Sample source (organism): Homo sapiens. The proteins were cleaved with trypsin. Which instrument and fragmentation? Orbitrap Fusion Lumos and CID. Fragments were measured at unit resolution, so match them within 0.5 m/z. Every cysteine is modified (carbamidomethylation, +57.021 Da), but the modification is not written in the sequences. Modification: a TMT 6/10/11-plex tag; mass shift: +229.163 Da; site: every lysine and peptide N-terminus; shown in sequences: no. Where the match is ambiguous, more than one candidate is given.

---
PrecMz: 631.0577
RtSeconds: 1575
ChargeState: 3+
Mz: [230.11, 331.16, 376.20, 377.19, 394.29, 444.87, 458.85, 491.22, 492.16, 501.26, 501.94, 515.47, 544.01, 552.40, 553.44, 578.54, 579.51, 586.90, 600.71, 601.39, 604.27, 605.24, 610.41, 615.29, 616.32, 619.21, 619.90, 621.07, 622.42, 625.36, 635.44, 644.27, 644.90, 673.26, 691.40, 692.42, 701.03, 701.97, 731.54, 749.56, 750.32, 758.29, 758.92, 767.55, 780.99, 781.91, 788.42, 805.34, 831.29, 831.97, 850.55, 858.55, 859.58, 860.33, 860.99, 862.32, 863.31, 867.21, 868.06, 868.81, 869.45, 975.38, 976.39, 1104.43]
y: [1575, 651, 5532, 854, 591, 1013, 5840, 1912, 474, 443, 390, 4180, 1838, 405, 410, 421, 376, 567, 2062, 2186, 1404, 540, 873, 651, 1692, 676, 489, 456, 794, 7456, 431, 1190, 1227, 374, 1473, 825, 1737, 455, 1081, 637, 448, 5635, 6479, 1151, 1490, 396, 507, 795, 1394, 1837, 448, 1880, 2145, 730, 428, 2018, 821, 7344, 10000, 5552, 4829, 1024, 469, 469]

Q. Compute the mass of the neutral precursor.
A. 1890.151 Da [(m/z − 1.00728) × 3].

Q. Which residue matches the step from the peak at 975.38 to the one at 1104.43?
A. Measured gap 129.05 versus residue mass 129.04: a match to glutamate (E).

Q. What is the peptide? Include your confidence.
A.
  TVKELGNSLDK: near certain, 99%

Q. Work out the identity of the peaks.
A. [(331.16, "b1"), (376.20, "y1"), (377.19, "y1 isotope"), (458.85, "b4 2+"), (491.22, "y2"), (492.16, "y2 isotope"), (515.47, "b5 2+"), (544.01, "b6 2+"), (600.71, "b7 2+"), (604.27, "y3"), (605.24, "y3 isotope"), (625.36, "precursor-H2O 3+"), (635.44, "b8-H2O 2+"), (644.27, "b8 2+"), (673.26, "y4-H2O"), (691.40, "y4"), (692.42, "y4 isotope"), (701.03, "b9 2+"), (731.54, "y9 2+"), (758.92, "b10 2+"), (780.99, "y10 2+"), (805.34, "y5"), (862.32, "y6"), (863.31, "y6 isotope"), (975.38, "y7"), (976.39, "y7 isotope"), (1104.43, "y8")]

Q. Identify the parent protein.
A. U4/U6 small nuclear ribonucleoprotein Prp31 (PRPF31, Q8WWY3), residues 138 to 148.

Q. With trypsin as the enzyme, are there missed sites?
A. 1 (after K3).

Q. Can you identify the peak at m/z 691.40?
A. m/z 691.40 is identified as y4, representing the last 4 residues (SLDK), charge 1+.